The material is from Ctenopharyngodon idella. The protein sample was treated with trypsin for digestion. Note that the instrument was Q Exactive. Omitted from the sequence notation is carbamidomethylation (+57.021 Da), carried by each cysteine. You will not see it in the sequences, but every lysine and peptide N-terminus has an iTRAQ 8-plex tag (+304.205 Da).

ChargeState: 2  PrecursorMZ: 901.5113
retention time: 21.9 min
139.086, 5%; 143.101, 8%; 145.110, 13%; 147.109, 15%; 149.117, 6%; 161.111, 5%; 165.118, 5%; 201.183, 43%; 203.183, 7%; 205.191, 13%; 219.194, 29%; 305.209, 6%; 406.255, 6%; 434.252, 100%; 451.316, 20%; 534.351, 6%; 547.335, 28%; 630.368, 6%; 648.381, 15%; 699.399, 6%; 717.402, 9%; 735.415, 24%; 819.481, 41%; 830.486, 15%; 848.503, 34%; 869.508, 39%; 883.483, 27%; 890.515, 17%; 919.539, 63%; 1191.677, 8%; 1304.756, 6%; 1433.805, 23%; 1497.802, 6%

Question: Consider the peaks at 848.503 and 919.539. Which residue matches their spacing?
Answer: The observed gap, 71.036, agrees with the residue mass of alanine (A), 71.037.

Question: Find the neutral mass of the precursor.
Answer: Neutral mass: 1801.008 Da; formula: (m/z − 1.00728) × 2.

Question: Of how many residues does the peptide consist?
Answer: Its length is 11 residues.

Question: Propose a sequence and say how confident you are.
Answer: EITSLAPSTM(+15.99)K (prob. 98%)

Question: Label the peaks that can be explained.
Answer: 451.316 y1 | 699.399 y3 | 883.483 y5 | 434.252 b1 | 547.335 b2 | 648.381 b3 | 735.415 b4 | 848.503 b5 | 919.539 b6 | 534.351 y2-64 | 819.481 y5-64 | 890.515 y6-64 | 1191.677 y9-64 | 630.368 b3-18 | 717.402 b4-18 | 830.486 b5-18 | 406.255 a1 | 869.508 prec-64^2 | 305.209 whole tag

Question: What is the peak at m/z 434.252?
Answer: For m/z 434.252, the assignment is b1: the first residue (E), charge 1+.

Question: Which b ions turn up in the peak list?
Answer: b1, b2, b3, b4, b5 and b6.

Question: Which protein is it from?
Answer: Actin, cytoplasmic 1 (actb, P83751), residues 316 to 326.